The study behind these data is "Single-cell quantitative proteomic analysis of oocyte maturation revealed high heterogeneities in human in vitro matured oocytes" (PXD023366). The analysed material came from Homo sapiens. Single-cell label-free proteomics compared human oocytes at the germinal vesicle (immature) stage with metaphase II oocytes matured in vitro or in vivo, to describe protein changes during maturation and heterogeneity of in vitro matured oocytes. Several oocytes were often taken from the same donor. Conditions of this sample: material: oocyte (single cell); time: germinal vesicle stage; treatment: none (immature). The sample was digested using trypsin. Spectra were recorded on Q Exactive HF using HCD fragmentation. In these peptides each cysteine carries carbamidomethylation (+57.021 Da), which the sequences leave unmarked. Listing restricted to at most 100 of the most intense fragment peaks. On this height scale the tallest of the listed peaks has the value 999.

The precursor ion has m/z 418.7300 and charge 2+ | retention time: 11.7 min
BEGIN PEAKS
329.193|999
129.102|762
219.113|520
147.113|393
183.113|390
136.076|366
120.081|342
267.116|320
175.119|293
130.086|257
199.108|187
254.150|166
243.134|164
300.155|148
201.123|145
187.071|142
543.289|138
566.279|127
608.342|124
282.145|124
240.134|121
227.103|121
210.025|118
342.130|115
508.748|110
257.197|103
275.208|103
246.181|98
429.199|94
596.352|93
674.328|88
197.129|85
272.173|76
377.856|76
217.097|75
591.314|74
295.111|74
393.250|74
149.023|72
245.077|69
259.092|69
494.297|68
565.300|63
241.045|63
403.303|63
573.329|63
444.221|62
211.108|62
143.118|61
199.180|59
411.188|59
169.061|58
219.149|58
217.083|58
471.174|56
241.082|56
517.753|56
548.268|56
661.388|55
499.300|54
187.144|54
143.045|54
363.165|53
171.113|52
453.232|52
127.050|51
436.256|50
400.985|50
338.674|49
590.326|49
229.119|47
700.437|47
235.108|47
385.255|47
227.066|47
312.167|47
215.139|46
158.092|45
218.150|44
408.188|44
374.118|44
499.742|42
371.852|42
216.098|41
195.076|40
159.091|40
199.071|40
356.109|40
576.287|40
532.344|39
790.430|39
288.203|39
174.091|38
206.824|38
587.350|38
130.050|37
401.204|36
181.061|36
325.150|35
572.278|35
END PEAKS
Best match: EVNTFVK
Assignment confidence: secure
Modified residues: none; Chemical formula: C38H61N9O12; Calculated mass: 835.4440 Da; Precursor error: +1.8 ppm; Intensity explained: 23%; Bonds covered: 5 of 6; From protein: Deoxyguanosine kinase, mitochondrial (DGUOK, Q16854); Position in protein: 269-275; Taxon: Homo sapiens; Neutral mass: 835.445 Da; Order taken from the database: E1-V2
Peak annotations:
147.113  y1
246.181  y2
393.250  y3
494.297  y4
608.342  y5
229.119  b2
129.102  y1-H2O
130.086  y1-NH3
590.326  y5-H2O
591.314  y5-NH3
211.108  b2-H2O
325.150  b3-H2O
201.123  a2
120.081  immonium F
Likely interfering peptide: EGLELPEDEEEKKK (4+), giving b2 187.071, y2 275.208, b3 300.155, y3 403.303, b4 429.199, y4 532.344, y5 661.388, y6 790.430